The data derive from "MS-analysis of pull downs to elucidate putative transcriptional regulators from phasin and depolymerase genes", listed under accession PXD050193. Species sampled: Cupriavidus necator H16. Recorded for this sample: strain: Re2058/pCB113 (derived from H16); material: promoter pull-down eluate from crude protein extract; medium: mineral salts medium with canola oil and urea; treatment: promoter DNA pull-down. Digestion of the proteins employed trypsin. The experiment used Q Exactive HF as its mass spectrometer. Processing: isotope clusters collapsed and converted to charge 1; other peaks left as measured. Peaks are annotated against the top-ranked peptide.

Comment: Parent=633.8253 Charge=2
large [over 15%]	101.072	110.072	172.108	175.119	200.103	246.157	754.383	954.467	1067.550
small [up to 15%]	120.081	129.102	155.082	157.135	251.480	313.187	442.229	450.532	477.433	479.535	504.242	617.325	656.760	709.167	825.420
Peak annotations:
- 101.072: a1
- 110.072: imm(H)
- 172.108: a2
- 175.119: y1
- 200.103: b2
- 246.157: y2
- 313.187: b3
- 442.229: b4
- 504.242: y4
- 617.325: y5
- 754.383: y6
- 825.420: y7
- 954.467: y8
- 1067.550: y9
Peptide call: (cam)-AALEAHLEEAR (moderate)
Measured neutral mass: 1265.636 Da